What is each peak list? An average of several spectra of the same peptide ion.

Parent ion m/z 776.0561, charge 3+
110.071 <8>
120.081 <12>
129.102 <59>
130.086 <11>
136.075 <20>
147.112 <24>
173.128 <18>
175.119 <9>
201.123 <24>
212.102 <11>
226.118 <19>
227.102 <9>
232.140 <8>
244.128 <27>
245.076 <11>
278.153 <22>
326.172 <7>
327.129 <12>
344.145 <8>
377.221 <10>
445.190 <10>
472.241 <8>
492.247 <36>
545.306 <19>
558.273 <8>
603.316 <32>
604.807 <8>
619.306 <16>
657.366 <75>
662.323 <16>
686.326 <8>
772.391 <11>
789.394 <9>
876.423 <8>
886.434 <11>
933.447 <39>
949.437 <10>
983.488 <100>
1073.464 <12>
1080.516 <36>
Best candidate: QTELFRVEDKFGSWPEVMK, 99%
Chemical formula: C106H160N26O31S
Share of listed intensity explained: 42%
Protein match: Thiosulfate-binding protein (cysP, P16700)
Taxon: Escherichia coli
Stretches of unproven order: Q1-L4, R6-E8, P15-E16
Ion assignments:
110.071 <8> "unassigned"
120.081 <12> "Imm-F"
129.102 <59> "y1-H2O"
130.086 <11> "y1-NH3"
136.075 <20> "unassigned"
147.112 <24> "y1"
173.128 <18> "unassigned"
175.119 <9> "unassigned"
201.123 <24> "unassigned"
212.102 <11> "b2-H2O"
226.118 <19> "unassigned"
227.102 <9> "unassigned"
232.140 <8> "unassigned"
244.128 <27> "unassigned"
245.076 <11> "unassigned"
278.153 <22> "y2"
326.172 <7> "int. PEV"
327.129 <12> "unassigned"
344.145 <8> "int. VED"
377.221 <10> "y3"
445.190 <10> "unassigned"
472.241 <8> "b4"
492.247 <36> "unassigned"
545.306 <19> "unassigned"
558.273 <8> "unassigned"
603.316 <32> "y5"
604.807 <8> "y10++"
619.306 <16> "b5"
657.366 <75> "unassigned"
662.323 <16> "y11++"
686.326 <8> "unassigned"
772.391 <11> "unassigned"
789.394 <9> "y6"
876.423 <8> "y7"
886.434 <11> "unassigned"
933.447 <39> "y8"
949.437 <10> "unassigned"
983.488 <100> "unassigned"
1073.464 <12> "unassigned"
1080.516 <36> "y9"

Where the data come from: Derived from Escherichia coli. Fragmentation mode: HCD.